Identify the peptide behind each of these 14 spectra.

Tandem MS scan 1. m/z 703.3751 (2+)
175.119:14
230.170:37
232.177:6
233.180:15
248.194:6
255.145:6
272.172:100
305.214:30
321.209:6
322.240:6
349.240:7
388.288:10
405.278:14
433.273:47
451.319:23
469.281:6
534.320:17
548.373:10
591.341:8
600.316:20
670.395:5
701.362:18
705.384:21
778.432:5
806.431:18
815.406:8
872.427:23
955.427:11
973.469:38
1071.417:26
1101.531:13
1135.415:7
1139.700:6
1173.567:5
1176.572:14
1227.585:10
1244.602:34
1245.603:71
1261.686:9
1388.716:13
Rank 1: [+304.2071]-QTGNTC[+45.9877]K[+304.2071], probability 90%
Marked peaks:
ion	m/z
b(1)	433.273
y(6)	973.469
cleaved tag	305.214
y(5)	872.427
y(1)	451.319
b(4)	705.384
y(2)	600.316
b(5)	806.431
y(3)	701.362
b(2)	534.320
a(1)	405.278
b(6)	955.427
b(3)	591.341
y(4)	815.406
a(5)	778.432

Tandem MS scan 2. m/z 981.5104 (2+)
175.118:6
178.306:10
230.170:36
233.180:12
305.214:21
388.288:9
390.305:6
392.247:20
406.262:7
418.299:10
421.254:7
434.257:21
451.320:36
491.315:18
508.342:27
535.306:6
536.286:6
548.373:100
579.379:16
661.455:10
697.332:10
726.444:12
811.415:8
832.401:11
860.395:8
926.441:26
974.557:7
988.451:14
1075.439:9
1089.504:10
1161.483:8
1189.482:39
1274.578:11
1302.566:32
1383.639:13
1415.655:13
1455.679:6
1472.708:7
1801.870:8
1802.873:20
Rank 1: [+304.2071]-SVC[+45.9877]GYQTFFAGK[+304.2071], probability 90%
Marked peaks:
ion	m/z
y(1)	451.320
y(2)	508.342
cleaved tag	305.214
b(1)	392.247
b(2)	491.315
y(3)	579.379
b(6)	988.451
b(9)	1383.639
y(4)	726.444
a(5)	832.401
b(4)	697.332
b(7)	1089.504
b(5)	860.395
y(6)	974.557

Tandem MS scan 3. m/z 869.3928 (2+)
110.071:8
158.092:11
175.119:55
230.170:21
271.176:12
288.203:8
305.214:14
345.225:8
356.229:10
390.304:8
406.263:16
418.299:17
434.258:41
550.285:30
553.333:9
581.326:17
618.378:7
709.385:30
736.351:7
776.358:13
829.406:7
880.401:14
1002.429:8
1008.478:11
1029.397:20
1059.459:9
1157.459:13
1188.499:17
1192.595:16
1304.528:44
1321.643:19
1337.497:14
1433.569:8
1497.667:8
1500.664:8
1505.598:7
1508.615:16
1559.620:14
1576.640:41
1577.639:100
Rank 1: [+304.2071]-EFQC[+45.9877]GSGEC[+45.9877]ILR, probability 90%
Marked peaks:
ion	m/z
y(1)	175.119
y(11)	1304.528
b(1)	434.258
b(3)	709.385
y(4)	550.285
y(9)	1029.397
b(8)	1188.499
b(2)	581.326
a(1)	406.263
cleaved tag	305.214
b(9)	1337.497
y(8)	880.401
y(10)	1157.459
y(2)-NH3	271.176
y(1)-NH3	158.092
b(7)	1059.459
a(2)	553.333
b(6)	1002.429
y(2)	288.203
y(6)	736.351

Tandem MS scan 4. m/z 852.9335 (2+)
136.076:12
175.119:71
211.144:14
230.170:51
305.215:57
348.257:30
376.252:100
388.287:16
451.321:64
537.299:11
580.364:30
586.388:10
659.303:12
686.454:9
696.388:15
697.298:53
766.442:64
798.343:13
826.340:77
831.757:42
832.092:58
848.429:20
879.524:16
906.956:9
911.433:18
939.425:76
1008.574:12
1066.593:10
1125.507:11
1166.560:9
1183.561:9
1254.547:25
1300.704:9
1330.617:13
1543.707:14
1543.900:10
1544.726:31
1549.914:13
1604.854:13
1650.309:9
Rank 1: [+304.2071]-AGC[+45.9877]DEIWEK[+304.2071], probability 90%
Marked peaks:
ion	m/z
b(1)	376.252
b(5)	826.340
b(6)	939.425
y(1)	451.321
y(3)	766.442
cleaved tag	305.215
b(4)	697.298
y(2)	580.364
a(1)	348.257
b(8)	1254.547
a(6)	911.433
y(4)	879.524
a(5)	798.343
y(5)	1008.574
b(7)	1125.507

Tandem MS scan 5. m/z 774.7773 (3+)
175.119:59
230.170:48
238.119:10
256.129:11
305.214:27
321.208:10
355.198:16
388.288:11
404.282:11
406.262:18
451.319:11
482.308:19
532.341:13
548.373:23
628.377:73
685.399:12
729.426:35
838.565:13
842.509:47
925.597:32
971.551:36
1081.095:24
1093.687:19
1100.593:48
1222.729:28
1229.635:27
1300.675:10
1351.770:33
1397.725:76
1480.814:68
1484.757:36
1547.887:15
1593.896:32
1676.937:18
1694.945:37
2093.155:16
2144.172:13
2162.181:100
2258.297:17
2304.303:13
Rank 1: (+304.21)-TK(+304.21)SPAEEELTPSAVVR, probability 99%
Formula: C89[13C]14H174N22[15N]4O33
Order not fixed by the main ion series: P11-V15
Marked peaks:
ion	m/z
y(13)	1397.725
y(6)	628.377
b(8)	1480.814
y(1)	175.119
y(10)	1100.593
y(8)	842.509
b(10)	1694.945
y(9)	971.551
y(14)	1484.757
y(7)	729.426
b(7)	1351.770
b(3)	925.597
b(9)	1593.896
b(6)	1222.729
cleaved tag	305.214
y(11)	1229.635
b(5)	1093.687
b(10)-H2O	1676.937
b(1)	406.262
int. PSAV	355.198
b(2)	838.565
int. SPA	256.129
int. SPA-H2O	238.119
y(12)	1300.675

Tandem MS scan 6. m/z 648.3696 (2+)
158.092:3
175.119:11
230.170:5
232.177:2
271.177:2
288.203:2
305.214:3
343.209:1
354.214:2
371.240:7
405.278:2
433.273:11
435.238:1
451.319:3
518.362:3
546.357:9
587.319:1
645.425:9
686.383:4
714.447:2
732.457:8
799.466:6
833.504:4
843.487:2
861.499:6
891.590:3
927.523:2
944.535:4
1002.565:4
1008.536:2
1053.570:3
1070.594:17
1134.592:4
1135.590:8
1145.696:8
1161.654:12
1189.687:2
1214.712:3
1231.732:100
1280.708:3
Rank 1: (+304.21)-QIVSEM(+15.99)LR, probability 99%
Formula: C49[13C]7H99N13[15N]2O17S
Order not fixed by the main ion series: none
Marked peaks:
ion	m/z
y(1)	175.119
b(1)	433.273
b(2)	546.357
b(3)	645.425
b(4)	732.457
y(3)-CH4SO	371.240
b(5)	861.499
y(7)-CH4SO	799.466
b(6)-CH4SO	944.535
y(6)-CH4SO	686.383
a(5)	833.504
cleaved tag	305.214
a(2)	518.362
y(1)-NH3	158.092
y(2)	288.203
a(1)	405.278
b(6)	1008.536
y(2)-NH3	271.177
b(4)-H2O	714.447
b(5)-H2O	843.487
y(3)	435.238
y(5)-CH4SO	587.319

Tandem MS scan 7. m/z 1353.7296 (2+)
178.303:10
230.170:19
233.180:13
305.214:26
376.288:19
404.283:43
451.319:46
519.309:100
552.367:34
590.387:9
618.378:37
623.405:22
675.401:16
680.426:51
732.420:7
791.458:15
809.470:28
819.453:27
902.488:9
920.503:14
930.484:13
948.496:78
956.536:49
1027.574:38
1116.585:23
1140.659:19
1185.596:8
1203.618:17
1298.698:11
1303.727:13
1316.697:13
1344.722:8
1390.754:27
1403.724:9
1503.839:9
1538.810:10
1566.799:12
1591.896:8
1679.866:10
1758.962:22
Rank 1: (+304.21)-VDVGGSEPASLSYLAFEGATK(+304.21), probability 99%
Formula: C109[13C]14H194N24[15N]4O39
Order not fixed by the main ion series: P8-A9
Marked peaks:
ion	m/z
b(2)	519.309
b(7)	948.496
y(4)	680.426
y(6)	956.536
y(1)	451.319
b(1)	404.283
y(7)	1027.574
b(3)	618.378
y(2)	552.367
y(5)	809.470
y(10)	1390.754
b(6)	819.453
cleaved tag	305.214
b(9)	1116.585
y(14)	1758.962
y(3)	623.405
a(1)	376.288
y(8)	1140.659
b(10)	1203.618
b(4)	675.401
y(5)-H2O	791.458
a(7)	920.503
b(11)	1316.697
b(7)-H2O	930.484
y(9)	1303.727
b(13)	1566.799
b(11)-H2O	1298.698
a(13)	1538.810
y(11)	1503.839
a(3)	590.387
b(12)	1403.724
b(10)-H2O	1185.596
precursor-H2O 2+	1344.722
b(5)	732.420

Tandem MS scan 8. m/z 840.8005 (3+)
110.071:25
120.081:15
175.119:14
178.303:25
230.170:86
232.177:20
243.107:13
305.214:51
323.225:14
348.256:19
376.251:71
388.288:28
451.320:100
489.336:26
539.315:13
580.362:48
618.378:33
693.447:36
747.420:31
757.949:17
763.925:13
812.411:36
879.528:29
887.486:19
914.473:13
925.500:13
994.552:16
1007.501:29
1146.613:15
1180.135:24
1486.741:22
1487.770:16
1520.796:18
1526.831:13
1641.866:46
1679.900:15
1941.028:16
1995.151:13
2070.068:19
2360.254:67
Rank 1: (+304.21)-ALEEMESK(+304.21)DWLEK(+304.21), probability 99%
Formula: C94[13C]21H185N19[15N]6O34S
Order not fixed by the main ion series: M5-E6, S7-K8
Marked peaks:
ion	m/z
y(1)	451.320
b(1)	376.251
cleaved tag	305.214
y(2)	580.362
b(9)	1641.866
y(3)	693.447
b(3)	618.378
b(4)	747.420
y(4)	879.528
b(6)	1007.501
b(2)	489.336
a(1)	348.256
y(9) 2+	887.486
b(12)	2070.068
b(11)	1941.028
y(5)	994.552
b(8)	1526.831
b(10) 2+	914.473
b(8) 2+	763.925

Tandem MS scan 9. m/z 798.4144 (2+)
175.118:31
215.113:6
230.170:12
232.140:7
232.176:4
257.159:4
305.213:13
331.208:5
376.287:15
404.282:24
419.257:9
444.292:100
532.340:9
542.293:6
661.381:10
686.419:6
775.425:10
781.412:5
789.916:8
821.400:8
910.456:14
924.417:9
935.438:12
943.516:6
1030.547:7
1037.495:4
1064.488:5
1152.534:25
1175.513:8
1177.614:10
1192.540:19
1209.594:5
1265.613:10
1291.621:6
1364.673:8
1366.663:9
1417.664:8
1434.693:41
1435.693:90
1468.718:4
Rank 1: [+304.2071]-VQENC[+45.9877]IDLVGR, probability 90%
Marked peaks:
ion	m/z
y(4)	444.292
y(1)	175.118
b(7)	1152.534
b(1)	404.282
y(10)	1192.540
a(1)	376.287
cleaved tag	305.213
y(8)	935.438
b(4)	775.425
b(8)	1265.613
b(3)	661.381
b(5)	924.417
b(2)	532.340
b(9)	1364.673
y(10)-NH3	1175.513
y(7)	821.400
y(2)	232.140
y(5)-NH3	542.293
y(2)-NH3	215.113
y(9)	1064.488
y(3)	331.208
b(6)	1037.495

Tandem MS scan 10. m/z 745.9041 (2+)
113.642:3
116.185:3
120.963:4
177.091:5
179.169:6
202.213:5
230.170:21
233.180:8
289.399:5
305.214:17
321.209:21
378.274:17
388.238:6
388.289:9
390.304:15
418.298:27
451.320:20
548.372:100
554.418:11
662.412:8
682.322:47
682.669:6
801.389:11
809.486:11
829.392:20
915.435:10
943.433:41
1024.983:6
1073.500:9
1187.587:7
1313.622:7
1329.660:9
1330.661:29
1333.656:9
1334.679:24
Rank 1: [+304.2071]-LC[+45.9877]DFNPK[+304.2071], probability 90%
Marked peaks:
ion	m/z
y(2)	548.372
b(3)	682.322
b(5)	943.433
b(1)	418.298
b(4)	829.392
y(1)	451.320
cleaved tag	305.214
a(1)	390.304
y(4)	809.486
a(5)	915.435
y(6)	1073.500
y(3)	662.412

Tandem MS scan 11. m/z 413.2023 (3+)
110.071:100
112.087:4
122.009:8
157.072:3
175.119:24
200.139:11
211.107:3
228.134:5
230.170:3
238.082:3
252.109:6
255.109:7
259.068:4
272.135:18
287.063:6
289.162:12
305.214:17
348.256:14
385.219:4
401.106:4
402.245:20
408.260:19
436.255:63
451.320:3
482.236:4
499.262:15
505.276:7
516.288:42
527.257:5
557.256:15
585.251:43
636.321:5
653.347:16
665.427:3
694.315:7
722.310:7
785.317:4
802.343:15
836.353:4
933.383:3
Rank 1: [+304.2071]-MC[+45.9877]HNINR, probability 90%
Marked peaks:
ion	m/z
Imm-H	110.071
b(1)	436.255
b(2)	585.251
y(4)	516.288
y(1)	175.119
y(3)	402.245
a(1)	408.260
y(2)-NH3	272.135
cleaved tag	305.214
y(5)	653.347
y(6)	802.343
a(2)	557.256
y(4)-NH3	499.262
y(2)	289.162
int. NI-CO	200.139
b(3)	722.310
a(3)	694.315
int. C[+45.9877]H	287.063
int. HN	252.109
y(5)-NH3	636.321
int. NI	228.134
b(4)	836.353
int. C[+45.9877]HN	401.106
Imm-R-NH3	112.087
int. C[+45.9877]H-CO	259.068
y(6)-NH3	785.317
y(3)-NH3	385.219

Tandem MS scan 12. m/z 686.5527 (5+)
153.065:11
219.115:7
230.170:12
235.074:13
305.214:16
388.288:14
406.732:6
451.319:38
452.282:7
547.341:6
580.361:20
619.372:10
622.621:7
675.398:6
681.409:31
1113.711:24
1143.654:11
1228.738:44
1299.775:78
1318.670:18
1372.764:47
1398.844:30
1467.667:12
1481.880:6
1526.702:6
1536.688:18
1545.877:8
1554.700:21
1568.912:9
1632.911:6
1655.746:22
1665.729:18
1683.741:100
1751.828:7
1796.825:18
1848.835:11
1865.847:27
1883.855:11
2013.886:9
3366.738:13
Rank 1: [+304.2071]-FHTVRDEEC[+45.9877]SELSM[+15.9949]VADK[+304.2071]TEK[+304.2071], probability 90%
Marked peaks:
ion	m/z
b(11)	1683.741
y(6)	1299.775
y(5)	1228.738
y(1)	451.319
y(3)	681.409
y(7)	1398.844
b(13)-H2O	1865.847
y(4)	1113.711
a(11)	1655.746
b(10)	1554.700
y(2)	580.361
b(11)-H2O	1665.729
b(12)	1796.825
b(10)-H2O	1536.688
b(8)	1318.670
cleaved tag	305.214
int. SM[+15.9949]	235.074
b(9)	1467.667
b(13)	1883.855
int. ADK[+304.2071]	619.372
y(9)-CH4SO	1568.912
y(8)	1545.877
b(1)	452.282
y(8)-CH4SO	1481.880
y(9)	1632.911
a(10)	1526.702

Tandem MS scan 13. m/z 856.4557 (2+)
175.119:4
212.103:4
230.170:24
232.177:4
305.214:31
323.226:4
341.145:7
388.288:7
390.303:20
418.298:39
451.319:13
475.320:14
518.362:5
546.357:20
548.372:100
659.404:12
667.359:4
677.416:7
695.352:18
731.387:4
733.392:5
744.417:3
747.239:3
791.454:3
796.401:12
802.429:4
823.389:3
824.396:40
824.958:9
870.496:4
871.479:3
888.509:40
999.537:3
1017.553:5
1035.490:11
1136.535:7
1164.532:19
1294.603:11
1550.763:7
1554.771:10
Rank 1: [+304.2071]-IGAC[+45.9877]EPNEPK[+304.2071], probability 90%
Marked peaks:
ion	m/z
y(2)	548.372
y(5)	888.509
b(5)	824.396
b(1)	418.298
cleaved tag	305.214
b(3)	546.357
a(1)	390.303
b(8)	1164.532
b(4)	695.352
b(2)	475.320
y(1)	451.319
y(3)-H2O	659.404
a(5)	796.401
y(9)	1294.603
b(7)	1035.490
y(3)	677.416
a(8)	1136.535
int. EPN	341.145
a(3)	518.362
y(6)	1017.553
int. PN	212.103
y(5)-H2O	870.496
a(4)	667.359
y(4)	791.454
y(5)-NH3	871.479
y(6)-H2O	999.537

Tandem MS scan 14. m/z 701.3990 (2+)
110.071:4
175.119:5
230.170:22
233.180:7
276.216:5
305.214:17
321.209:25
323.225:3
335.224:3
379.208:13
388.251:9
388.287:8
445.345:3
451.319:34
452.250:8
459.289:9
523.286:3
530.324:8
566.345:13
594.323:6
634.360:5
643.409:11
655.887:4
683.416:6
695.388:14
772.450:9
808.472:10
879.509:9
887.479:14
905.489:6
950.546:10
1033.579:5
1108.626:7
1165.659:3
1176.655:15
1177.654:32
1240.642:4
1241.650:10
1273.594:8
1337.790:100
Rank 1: (+304.21)-M(+15.99)AALEDK(+304.21), probability 99%
Formula: C48[13C]14H106N10[15N]4O19S
Order not fixed by the main ion series: none
Marked peaks:
ion	m/z
y(1)	451.319
cleaved tag	305.214
b(6)-CH4SO	887.479
y(3)	695.388
y(2)	566.345
b(4)-CH4SO	643.409
y(6)	950.546
y(4)	808.472
y(5)	879.509
b(2)-CH4SO	459.289
b(5)-CH4SO	772.450
b(1)	452.250
b(3)-CH4SO	530.324
b(3)	594.323
b(2)	523.286

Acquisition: Derived from Mus musculus. Cleavage enzyme: trypsin. Note that the instrument was Orbitrap Fusion Lumos.